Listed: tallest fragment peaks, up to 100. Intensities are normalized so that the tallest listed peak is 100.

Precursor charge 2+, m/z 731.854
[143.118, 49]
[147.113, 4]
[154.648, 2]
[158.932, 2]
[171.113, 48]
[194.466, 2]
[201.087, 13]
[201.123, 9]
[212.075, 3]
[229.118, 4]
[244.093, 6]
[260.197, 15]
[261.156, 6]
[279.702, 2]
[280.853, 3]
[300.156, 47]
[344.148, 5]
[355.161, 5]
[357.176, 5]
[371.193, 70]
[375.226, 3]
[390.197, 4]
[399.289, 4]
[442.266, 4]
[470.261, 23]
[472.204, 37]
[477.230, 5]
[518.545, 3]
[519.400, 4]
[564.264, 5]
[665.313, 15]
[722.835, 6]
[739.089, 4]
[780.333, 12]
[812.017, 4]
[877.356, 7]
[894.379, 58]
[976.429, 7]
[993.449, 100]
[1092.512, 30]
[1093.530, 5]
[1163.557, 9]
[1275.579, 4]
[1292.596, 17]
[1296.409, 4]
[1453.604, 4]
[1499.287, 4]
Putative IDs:
1. AVEAVVNDTSSENK: confident, 99%
Modifications: none; Chemical formula: C59H99N17O26; Calculated mass: 1461.6947 Da; Explained intensity: 81%; Backbone bonds with an ion: 12 of 13; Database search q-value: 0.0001
Fragment matches: 147.113 -> y1; 261.156 -> y2; 390.197 -> y3; 477.230 -> y4; 564.264 -> y5; 665.313 -> y6; 780.333 -> y7; 894.379 -> y8; 993.449 -> y9; 1092.512 -> y10; 1163.557 -> y11; 1292.596 -> y12; 171.113 -> b2; 300.156 -> b3; 371.193 -> b4; 470.261 -> b5; 877.356 -> y8-NH3; 976.429 -> y9-NH3; 1275.579 -> y12-NH3; 143.118 -> a2; 442.266 -> a5; 201.087 -> int. EA; 201.123 -> int. VE-CO; 229.118 -> int. VE; 244.093 -> int. EN

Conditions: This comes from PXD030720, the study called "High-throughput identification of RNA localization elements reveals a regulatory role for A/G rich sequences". The specimen is from Mus musculus. Sample details: material: RNA pull-down eluate from differentiated neuronal cell lysate; extract: desthiobiotinylated RNA affinity purification. Proteins were cut into peptides with trypsin. Acquired on Q Exactive HF. Charge deconvolution was applied to those fragments whose charge was readable.